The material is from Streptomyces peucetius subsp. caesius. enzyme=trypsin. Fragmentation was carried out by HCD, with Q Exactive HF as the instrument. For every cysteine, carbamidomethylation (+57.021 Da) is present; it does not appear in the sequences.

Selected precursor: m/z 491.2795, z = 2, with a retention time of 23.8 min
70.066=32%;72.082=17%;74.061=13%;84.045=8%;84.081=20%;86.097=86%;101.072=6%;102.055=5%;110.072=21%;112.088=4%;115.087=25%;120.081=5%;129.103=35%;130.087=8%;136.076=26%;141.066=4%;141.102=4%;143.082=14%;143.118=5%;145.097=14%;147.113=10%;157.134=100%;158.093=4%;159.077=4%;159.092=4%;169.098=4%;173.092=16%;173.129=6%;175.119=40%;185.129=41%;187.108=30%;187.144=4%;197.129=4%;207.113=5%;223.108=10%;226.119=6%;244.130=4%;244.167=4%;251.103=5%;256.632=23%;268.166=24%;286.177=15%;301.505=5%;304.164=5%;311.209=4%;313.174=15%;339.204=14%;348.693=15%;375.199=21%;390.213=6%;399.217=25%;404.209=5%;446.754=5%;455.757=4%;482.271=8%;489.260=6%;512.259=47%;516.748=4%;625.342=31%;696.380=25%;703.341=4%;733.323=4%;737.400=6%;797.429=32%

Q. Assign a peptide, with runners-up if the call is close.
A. ALTALHAER
Estimated probability: 99%

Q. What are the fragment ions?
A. 74.06 (immonium T) | 84.05 (immonium E-H2O) | 86.10 (immonium L/I) | 102.06 (immonium E) | 110.07 (immonium H) | 112.09 (immonium R-NH3) | 145.10 (internal TA-CO) | 157.13 (a2) | 158.09 (y1-NH3) | 173.09 (internal TA) | 175.12 (y1) | 185.13 (b2) | 256.63 (y4 2+) | 268.17 (b3-H2O) | 286.18 (b3) | 304.16 (y2) | 313.17 (y5 2+) | 339.20 (b4-H2O) | 348.69 (y6 2+) | 375.20 (y3) | 390.21 (y7-H2O 2+) | 399.22 (y7 2+) | 446.75 (y8-H2O 2+) | 455.76 (y8 2+) | 482.27 (p-H2O 2+) | 512.26 (y4) | 625.34 (y5) | 696.38 (y6) | 797.43 (y7)